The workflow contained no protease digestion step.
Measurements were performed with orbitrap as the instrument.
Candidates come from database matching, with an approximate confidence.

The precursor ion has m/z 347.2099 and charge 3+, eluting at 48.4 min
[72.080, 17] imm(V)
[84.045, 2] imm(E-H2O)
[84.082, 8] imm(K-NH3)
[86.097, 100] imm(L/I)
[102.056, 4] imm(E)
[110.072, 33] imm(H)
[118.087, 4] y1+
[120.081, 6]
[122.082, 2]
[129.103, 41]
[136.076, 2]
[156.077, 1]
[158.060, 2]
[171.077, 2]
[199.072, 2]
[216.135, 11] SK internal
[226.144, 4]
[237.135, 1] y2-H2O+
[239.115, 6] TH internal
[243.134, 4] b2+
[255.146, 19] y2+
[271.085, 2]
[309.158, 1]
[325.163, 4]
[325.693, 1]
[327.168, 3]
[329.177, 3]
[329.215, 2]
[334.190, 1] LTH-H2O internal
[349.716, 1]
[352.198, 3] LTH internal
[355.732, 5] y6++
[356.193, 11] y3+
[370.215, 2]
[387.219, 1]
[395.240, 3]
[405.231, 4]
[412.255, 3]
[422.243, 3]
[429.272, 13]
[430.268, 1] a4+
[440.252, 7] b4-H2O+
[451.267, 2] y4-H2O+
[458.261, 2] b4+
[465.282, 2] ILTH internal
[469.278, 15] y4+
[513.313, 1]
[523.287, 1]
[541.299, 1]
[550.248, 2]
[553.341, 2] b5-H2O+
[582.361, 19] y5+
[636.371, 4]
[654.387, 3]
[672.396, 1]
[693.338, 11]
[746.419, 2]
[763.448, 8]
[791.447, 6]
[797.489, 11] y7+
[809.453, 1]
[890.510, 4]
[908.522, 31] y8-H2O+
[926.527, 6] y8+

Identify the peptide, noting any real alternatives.
LESKILTHV (0.99)

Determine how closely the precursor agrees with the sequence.
We calculate m/z 347.2097, so the error is +0.5 ppm.

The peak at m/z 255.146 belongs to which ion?
The peak at m/z 255.146 is y2+: the last 2 residues (HV), charge 1+.

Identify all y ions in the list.
y1, y2, y3, y4, y5, y6, y7 and y8.